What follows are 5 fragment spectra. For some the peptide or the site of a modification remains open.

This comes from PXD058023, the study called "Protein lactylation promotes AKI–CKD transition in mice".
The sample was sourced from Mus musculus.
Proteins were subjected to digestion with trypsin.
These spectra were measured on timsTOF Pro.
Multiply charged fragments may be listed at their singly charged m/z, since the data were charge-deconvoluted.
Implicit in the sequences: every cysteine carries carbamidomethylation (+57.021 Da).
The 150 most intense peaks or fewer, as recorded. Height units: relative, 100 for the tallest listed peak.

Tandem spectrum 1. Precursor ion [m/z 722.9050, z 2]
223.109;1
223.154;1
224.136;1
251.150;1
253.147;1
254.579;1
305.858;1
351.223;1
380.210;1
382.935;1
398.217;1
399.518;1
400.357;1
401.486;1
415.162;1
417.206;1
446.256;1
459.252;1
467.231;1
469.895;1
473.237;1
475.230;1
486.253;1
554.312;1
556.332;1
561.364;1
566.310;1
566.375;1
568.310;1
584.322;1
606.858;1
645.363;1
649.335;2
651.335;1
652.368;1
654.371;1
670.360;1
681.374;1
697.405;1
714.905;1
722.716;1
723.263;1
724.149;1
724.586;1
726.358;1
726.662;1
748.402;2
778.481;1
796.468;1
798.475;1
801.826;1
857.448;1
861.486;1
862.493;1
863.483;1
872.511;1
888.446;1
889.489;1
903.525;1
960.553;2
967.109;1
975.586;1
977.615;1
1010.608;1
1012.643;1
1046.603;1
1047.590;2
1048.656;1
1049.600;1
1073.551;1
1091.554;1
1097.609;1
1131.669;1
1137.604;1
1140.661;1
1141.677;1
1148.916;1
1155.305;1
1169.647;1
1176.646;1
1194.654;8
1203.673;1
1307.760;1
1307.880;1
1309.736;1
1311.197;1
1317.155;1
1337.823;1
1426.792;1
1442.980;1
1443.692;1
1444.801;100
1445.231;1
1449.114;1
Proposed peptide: HLFSVLVK(hib)EMR 0.85
Calculated monoisotopic mass: 1443.7908 Da; Mass error: +3.2 ppm; Bonds covered: 8 of 10; Organism: Mus musculus
Fragment assignments:
223.154  a2
251.150  b2
380.210  b3-H2O
398.217  b3
566.310  b5-H2O
584.322  b5
645.363  y10-H2O++
649.335  y4
654.371  y10++
697.405  b6
748.402  y5
796.468  b7
861.486  y6
960.553  y7
1010.608  b8
1047.590  y8
1176.646  y9-H2O
1194.654  y9
1444.801  precursor

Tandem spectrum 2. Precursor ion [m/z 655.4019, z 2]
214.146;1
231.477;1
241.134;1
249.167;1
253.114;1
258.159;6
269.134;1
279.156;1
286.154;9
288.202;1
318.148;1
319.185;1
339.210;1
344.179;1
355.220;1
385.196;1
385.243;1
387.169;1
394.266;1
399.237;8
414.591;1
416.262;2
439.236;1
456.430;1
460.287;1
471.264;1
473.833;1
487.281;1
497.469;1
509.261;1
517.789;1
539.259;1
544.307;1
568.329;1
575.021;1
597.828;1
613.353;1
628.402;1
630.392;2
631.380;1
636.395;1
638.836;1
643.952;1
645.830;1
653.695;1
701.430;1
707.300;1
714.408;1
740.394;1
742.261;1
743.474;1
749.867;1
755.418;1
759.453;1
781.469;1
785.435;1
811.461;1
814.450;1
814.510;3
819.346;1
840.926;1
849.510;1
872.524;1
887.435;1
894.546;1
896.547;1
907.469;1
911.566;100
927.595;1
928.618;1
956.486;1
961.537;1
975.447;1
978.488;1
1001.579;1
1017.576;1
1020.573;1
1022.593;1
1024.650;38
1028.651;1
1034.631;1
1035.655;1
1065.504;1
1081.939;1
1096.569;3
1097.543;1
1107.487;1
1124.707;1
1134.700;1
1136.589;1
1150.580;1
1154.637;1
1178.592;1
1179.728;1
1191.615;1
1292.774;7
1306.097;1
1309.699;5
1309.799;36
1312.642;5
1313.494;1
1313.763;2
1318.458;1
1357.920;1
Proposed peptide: WVIPALK(hib)QIR 0.90
Calculated monoisotopic mass: 1308.7918 Da; Mass error: -1.9 ppm; Bonds covered: 7 of 9; Organism: Mus musculus
Fragment assignments:
258.159  a2
286.154  b2
288.202  y2
399.237  b3
416.262  y3
630.392  y4
743.474  y5
814.510  y6
894.546  b7
911.566  y7
1022.593  b8
1024.650  y8
1309.799  precursor

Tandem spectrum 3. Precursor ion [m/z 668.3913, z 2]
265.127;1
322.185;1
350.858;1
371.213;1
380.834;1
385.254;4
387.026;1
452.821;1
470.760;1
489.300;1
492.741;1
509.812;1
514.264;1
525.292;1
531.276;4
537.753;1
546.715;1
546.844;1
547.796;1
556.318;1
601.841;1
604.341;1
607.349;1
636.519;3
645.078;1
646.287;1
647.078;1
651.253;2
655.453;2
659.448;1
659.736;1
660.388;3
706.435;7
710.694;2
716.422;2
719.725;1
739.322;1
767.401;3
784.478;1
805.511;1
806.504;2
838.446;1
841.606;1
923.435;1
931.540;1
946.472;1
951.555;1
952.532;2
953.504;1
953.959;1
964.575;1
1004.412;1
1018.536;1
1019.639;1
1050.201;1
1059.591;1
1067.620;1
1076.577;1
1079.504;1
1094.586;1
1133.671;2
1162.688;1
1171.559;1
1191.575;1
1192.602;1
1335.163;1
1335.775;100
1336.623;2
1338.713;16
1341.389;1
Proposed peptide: TTNK(hib)VHAIPLR 0.40
Fragment assignments:
385.254  y3
531.276  b4
706.435  y6
767.401  b6
805.511  y7
838.446  b7
1019.639  y8
1133.671  y9
1335.775  precursor

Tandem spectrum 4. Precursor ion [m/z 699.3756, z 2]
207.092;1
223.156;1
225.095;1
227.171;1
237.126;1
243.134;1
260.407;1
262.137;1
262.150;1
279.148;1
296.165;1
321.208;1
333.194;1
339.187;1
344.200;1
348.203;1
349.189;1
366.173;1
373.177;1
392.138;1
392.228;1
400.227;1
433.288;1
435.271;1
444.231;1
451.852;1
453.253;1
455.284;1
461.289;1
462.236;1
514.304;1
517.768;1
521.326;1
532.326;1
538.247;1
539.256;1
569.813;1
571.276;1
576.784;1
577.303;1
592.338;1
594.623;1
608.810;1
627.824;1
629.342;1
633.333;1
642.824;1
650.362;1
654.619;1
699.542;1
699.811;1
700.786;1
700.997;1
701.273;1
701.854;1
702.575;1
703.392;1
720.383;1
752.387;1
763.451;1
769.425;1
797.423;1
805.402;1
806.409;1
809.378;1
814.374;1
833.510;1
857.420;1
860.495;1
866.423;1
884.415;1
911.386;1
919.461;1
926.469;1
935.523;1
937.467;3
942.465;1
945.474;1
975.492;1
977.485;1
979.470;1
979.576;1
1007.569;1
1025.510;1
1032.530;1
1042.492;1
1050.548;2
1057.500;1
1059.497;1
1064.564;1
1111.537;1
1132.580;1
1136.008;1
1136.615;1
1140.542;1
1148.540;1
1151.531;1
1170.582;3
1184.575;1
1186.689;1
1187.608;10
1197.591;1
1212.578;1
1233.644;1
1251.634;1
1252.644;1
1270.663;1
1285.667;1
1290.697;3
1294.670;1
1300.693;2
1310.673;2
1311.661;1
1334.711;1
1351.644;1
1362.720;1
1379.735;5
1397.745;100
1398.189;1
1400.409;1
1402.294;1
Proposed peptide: PLHLANK(hib)FEDK 0.85
Calculated monoisotopic mass: 1396.7351 Da; Mass error: +1.1 ppm; Bonds covered: 10 of 10; Organism: Mus musculus
Fragment assignments:
262.137  y2
348.203  b3
373.177  y3-H2O
461.289  b4
532.326  b5
538.247  y4
629.342  b6-NH3
752.387  y5
860.495  b7
866.423  y6
919.461  y7-H2O
937.467  y7
979.576  a8
1007.569  b8
1032.530  y8-H2O
1050.548  y8
1136.615  b9
1170.582  y9-NH3
1187.608  y9
1251.634  b10
1252.644  b10 iso1
1300.693  y10
1397.745  precursor

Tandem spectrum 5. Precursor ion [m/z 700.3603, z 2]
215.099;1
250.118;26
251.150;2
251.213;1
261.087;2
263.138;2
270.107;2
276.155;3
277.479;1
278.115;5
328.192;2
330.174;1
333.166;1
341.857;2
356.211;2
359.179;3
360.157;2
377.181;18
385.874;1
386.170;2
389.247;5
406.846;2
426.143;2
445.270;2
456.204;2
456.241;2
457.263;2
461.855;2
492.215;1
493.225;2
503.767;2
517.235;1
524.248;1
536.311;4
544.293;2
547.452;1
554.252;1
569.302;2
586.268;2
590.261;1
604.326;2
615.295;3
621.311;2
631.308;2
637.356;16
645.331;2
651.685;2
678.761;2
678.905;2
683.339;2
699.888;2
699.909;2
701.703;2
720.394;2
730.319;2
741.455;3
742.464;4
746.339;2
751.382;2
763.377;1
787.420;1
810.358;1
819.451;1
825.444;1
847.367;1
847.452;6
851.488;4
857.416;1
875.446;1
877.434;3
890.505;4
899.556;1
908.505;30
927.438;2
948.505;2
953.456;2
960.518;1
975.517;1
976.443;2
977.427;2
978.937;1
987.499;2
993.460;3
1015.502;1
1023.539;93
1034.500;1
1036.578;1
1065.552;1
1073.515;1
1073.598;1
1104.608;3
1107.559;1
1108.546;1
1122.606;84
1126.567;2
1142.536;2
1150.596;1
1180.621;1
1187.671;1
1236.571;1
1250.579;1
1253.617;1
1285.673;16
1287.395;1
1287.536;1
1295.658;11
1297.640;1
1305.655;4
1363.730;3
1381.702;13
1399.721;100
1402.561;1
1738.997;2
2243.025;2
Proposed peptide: NYVN(deam)GK(hib)TFLEK 0.90
Calculated monoisotopic mass: 1398.7031 Da; Mass error: +2.1 ppm; Bonds covered: 10 of 10; Organism: Mus musculus
Fragment assignments:
250.118  a2
261.087  b2-NH3
263.138  internal-YV
276.155  y2
278.115  b2
359.179  b3-H2O
360.157  b3-NH3
377.181  b3
389.247  y3
492.215  b4
503.767  y8-NH3++
536.311  y4
637.356  y5
746.339  b6-NH3
763.377  b6
847.367  b7-NH3
851.488  y6
890.505  y7-H2O
908.505  y7
993.460  b8-H2O
1023.539  y8
1104.608  y9-H2O
1107.559  b9-NH3
1122.606  y9
1236.571  b10-NH3
1253.617  b10
1285.673  y10
1399.721  precursor